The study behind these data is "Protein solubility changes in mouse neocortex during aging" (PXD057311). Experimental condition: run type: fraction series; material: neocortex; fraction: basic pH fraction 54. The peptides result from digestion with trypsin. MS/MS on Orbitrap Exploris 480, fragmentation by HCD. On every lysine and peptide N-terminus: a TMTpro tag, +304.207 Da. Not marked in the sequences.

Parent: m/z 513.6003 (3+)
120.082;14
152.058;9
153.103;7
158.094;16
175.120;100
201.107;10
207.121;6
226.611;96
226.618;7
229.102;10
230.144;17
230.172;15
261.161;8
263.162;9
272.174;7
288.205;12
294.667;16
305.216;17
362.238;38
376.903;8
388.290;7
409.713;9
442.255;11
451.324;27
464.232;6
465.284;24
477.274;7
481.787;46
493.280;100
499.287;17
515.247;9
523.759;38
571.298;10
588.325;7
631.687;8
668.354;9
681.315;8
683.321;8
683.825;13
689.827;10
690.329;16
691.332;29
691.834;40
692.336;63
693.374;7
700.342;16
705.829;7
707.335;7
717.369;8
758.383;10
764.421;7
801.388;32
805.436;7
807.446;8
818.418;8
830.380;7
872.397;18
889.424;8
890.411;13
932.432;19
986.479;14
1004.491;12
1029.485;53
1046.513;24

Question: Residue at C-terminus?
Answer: R, arginine.

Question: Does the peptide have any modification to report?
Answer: Nope.

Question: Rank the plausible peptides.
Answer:
- GMPMTEEQRR 99%

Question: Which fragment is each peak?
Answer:
* 175.120 = y1
* 230.144 = y3++
* 588.325 = y4
* 294.667 = y4++
* 717.369 = y5
* 818.418 = y6
* 409.713 = y6++
* 1046.513 = y8
* 523.759 = y8++
* 362.238 = b1
* 493.280 = b2
* 158.094 = y1-NH3
* 442.255 = y3-NH3
* 571.298 = y4-NH3
* 700.342 = y5-NH3
* 801.388 = y6-NH3
* 932.432 = y7-NH3
* 1029.485 = y8-NH3
* 515.247 = y8-NH3++
* 465.284 = a2
* 201.107 = int MP-CO
* 229.102 = int MP
* 305.216 = cleaved tag

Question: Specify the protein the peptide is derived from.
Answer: Neurobeachin (Nbea, Q9EPN1), residues 1299 to 1308.

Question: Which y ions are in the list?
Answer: y1, y3, y4, y5, y6 and y8.

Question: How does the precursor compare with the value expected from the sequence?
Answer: The calculated m/z comes out at 513.5961, for an error of +8.1 ppm.